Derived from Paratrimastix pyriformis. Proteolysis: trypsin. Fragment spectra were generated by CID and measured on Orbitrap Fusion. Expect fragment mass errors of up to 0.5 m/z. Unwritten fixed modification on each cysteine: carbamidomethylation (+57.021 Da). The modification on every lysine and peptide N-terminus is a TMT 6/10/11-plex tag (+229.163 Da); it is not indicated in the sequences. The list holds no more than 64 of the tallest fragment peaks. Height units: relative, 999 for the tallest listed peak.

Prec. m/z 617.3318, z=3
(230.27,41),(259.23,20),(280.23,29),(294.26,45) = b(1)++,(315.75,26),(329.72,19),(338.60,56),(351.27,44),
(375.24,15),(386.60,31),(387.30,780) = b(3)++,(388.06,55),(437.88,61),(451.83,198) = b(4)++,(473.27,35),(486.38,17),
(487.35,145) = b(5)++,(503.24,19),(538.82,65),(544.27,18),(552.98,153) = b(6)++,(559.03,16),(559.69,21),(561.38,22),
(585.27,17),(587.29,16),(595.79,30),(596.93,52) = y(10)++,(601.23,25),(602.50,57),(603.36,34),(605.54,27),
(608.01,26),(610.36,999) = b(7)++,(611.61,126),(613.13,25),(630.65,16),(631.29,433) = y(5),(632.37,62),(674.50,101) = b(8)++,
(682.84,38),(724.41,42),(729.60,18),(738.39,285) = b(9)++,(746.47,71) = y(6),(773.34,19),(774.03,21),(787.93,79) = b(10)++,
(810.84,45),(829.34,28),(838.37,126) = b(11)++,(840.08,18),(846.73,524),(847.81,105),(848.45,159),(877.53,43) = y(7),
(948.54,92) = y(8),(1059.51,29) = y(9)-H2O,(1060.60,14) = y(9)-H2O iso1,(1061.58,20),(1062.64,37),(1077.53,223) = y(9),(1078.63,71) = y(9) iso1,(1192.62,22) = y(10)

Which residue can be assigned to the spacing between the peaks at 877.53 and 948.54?
Between the peaks lies a gap of 71.01, matching alanine (A), for which the residue mass is 71.04.

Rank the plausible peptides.
KADEAMDQQVTR (high, 99%)

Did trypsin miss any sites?
Yes: after K1 (1 in all).

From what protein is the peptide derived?
Uncharacterized protein (PAPYR_4969, A0ABQ8UME4), residues 1018 to 1029.